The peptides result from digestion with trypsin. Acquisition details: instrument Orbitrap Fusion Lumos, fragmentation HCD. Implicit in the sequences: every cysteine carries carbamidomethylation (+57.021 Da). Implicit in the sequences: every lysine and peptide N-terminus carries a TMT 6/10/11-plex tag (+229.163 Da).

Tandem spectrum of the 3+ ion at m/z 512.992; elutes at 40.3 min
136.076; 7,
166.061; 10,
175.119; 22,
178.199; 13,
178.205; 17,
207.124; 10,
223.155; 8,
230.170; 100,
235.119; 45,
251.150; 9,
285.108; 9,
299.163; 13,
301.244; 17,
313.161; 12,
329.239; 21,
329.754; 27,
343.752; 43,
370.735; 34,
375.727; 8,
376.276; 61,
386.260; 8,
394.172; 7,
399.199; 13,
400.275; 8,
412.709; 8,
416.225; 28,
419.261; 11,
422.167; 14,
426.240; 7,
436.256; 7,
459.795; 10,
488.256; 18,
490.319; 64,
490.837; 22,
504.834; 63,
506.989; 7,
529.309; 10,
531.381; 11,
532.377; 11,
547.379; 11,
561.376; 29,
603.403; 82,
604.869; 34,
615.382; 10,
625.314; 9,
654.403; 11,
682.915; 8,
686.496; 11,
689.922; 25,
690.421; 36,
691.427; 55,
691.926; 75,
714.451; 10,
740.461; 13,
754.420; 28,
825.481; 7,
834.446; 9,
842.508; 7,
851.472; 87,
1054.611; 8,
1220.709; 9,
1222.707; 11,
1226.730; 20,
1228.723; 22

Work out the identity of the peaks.
175.119 y1 | 416.225 y4 | 529.309 y5 | 754.420 y7 | 851.472 y8 | 426.240 y8++ | 604.869 y9++ | 329.239 b1 | 686.496 b2 | 343.752 b2++ | 504.834 b5++ | 561.376 b6++ | 399.199 y4-NH3 | 834.446 y8-NH3 | 301.244 a1 | 506.989 precursor-H2O+++ | 436.256 PPQL internal | 230.170 cleaved tag

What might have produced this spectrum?
VKPPQLPSGR
ID confidence: near certain, 99%

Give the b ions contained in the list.
b1, b2, b5 and b6.

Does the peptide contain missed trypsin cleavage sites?
Zero.

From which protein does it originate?
Epoxide hydrolase 1 (Ephx1, Q9D379), residues 130 to 139.

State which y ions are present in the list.
y1, y4, y5, y7, y8 and y9.